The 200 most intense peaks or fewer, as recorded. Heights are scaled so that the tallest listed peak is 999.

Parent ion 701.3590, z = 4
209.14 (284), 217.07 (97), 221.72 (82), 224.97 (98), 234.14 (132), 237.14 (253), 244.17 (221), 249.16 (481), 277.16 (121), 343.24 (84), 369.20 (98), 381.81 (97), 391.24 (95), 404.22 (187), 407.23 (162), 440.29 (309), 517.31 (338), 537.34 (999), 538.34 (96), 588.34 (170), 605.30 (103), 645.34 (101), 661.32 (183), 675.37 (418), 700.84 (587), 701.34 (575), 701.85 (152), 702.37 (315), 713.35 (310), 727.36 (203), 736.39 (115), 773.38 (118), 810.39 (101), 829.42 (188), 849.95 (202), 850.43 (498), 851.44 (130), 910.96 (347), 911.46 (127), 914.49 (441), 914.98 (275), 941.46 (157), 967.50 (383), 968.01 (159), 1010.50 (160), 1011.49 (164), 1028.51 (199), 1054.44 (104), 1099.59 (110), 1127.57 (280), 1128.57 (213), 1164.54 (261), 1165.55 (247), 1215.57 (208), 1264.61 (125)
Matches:
1) RLQDAELDSVPKEPSSTVNTEVYPK | probable
Share of listed intensity explained: 24%
Bonds covered: 9 of 24
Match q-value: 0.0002
Source protein: Synaptosomal-associated protein 29 (Snap29, Q9ERB0)
Position in protein: 169-193
Organism: Mus musculus
Residues the ladder does not order: R1-E6, L7-D8, P11-E13, P14-V18, T20-V22, P24-K25
Annotation:
* 244.17 = y2
* 407.23 = y3
* 661.32 = y12^2
* 713.35 = b6
* 736.39 = y6
* 829.42 = y15-H2O^2
* 850.43 = y7
* 851.44 = y7 iso1
* 941.46 = b8
* 1010.50 = b9-H2O
* 1011.49 = b9-NH3
* 1028.51 = b9
* 1127.57 = b10
* 1128.57 = b10 iso1

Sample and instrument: Sample from Mus musculus. Digestion enzyme: trypsin. Peptides were fragmented with HCD and the spectra were recorded on Orbitrap Exploris 480.